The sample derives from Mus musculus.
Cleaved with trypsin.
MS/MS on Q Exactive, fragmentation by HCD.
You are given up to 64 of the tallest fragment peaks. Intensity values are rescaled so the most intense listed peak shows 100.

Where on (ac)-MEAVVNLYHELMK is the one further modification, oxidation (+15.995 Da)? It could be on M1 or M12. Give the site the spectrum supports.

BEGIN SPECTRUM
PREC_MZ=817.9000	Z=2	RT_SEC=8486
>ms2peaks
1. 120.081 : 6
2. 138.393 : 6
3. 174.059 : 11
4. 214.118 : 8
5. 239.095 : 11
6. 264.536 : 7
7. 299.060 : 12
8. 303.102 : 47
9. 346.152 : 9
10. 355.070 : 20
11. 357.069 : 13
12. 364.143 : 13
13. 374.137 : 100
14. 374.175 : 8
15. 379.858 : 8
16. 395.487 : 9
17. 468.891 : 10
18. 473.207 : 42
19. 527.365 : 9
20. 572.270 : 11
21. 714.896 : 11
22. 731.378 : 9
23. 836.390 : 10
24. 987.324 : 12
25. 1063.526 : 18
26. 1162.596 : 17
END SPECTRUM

For b2 at 303.102, b3 at 374.137 and b4 at 473.207, M12 gives a match and placement on M1 gives none. The modification resides on M12; written in full, (ac)-MEAVVNLYHELM(ox)K.

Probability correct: 0.99
Fragment ions: 836.390 y6, 1063.526 y8, 1162.596 y9, 731.378 y12 2+, 174.059 b1, 303.102 b2, 374.137 b3, 473.207 b4, 572.270 b5, 214.118 int(VN)